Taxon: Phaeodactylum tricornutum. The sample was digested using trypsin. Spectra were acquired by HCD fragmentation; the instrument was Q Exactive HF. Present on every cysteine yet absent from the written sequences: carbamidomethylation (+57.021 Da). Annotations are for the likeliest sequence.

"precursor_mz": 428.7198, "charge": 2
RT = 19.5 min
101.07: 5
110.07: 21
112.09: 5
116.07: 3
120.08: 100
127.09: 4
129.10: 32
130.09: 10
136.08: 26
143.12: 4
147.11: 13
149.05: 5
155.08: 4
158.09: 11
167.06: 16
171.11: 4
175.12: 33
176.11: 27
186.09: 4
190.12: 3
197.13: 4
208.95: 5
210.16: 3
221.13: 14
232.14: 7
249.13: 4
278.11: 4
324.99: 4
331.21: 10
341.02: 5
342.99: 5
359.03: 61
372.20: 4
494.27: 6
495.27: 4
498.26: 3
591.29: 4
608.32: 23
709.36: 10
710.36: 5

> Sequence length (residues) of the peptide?
7 residues in total.

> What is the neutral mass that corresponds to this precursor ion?
It is 855.425 Da, since (m/z − 1.00728) × 2 gives that value.

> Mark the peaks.
  112.09 imm. R-NH3
  120.08 imm. F
  136.08 imm. Y
  158.09 y1-NH3
  175.12 y1
  221.13 a2
  232.14 y2
  249.13 b2
  278.11 int(NY)
  331.21 y3
  494.27 y4
  591.29 y5-NH3
  608.32 y5
  709.36 y6

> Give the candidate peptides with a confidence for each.
FTNYVGR - 0.99

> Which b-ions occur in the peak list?
b2.

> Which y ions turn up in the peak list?
y1, y2, y3, y4, y5 and y6.

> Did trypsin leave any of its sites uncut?
It has none.